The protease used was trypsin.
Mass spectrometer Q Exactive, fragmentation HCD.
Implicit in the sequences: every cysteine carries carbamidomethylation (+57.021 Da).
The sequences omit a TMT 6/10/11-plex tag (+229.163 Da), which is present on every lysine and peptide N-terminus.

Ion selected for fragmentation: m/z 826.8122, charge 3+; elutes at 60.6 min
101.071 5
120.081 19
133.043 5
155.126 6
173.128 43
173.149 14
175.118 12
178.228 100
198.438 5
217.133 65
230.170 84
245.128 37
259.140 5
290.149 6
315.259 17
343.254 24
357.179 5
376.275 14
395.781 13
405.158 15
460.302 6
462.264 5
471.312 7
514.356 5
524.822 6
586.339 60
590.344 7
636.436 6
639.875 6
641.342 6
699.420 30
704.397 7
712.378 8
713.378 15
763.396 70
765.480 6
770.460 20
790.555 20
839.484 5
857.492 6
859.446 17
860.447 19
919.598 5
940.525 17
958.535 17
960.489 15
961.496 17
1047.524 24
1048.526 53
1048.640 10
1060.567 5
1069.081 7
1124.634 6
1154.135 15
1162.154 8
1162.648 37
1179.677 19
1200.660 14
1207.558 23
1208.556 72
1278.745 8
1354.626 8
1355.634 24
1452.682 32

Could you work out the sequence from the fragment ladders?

The neutral mass calculated from the precursor m/z 826.8122 and charge 3+ is 2477.415 Da.

Here is the y series, read from the C-terminus and starting from water plus a proton (19.018):
y1 376.275: +357.257 = K(+229.16)
y3 790.555: +414.280 = tentatively G + K(+229.16), order unknown
y4 919.598: +129.043 = E
y5 1048.640: +129.042 = E
y6 1179.677: +131.037 = M
y7 1278.745: +99.068 = V
Difference between MH+ and the last y ion: 1199.68 = unidentified residues

The b series is read from the N-terminus and starts from a proton (1.007):
b1 343.254: +342.247 = L/I with the terminal +229.16
b2 471.312: +128.058 = Q
b3 586.339: +115.027 = D
b4 699.420: +113.081 = L/I
b5 770.460: +71.040 = A
b6 857.492: +87.032 = S
b7 958.535: +101.043 = T
b9 1200.660: +242.125 = tentatively E + L/I, order unknown

Putting the steps together: LQDLAST[gap 242.125]VMEE[gap 414.280]K. This is not a full sequence. Leu and Ile weigh the same, so both are written L.

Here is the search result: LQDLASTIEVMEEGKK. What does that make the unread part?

- IE: calculated 242.127, observed 242.125
- GK(tmt): calculated 414.279, observed 414.280
Total: 2477.402 Da calculated, 2477.415 Da from the precursor.

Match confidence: confident
Fragment annotation: 101.071 -> immonium Q, 230.170 -> intact tag, 315.259 -> a_1, 343.254 -> b_1, 357.179 -> QDL internal, 376.275 -> y_1, 395.781 -> y_3 2+, 460.302 -> y_4 2+, 471.312 -> b_2, 524.822 -> y_5 2+, 586.339 -> b_3, 590.344 -> y_6 2+, 639.875 -> y_7 2+, 699.420 -> b_4, 704.397 -> y_8 2+, 770.460 -> b_5, 790.555 -> y_3, 839.484 -> b_6-H2O, 857.492 -> b_6, 919.598 -> y_4, 940.525 -> b_7-H2O, 958.535 -> b_7, 1048.640 -> y_5, 1162.648 -> y_6-NH3, 1179.677 -> y_6, 1200.660 -> b_9, 1278.745 -> y_7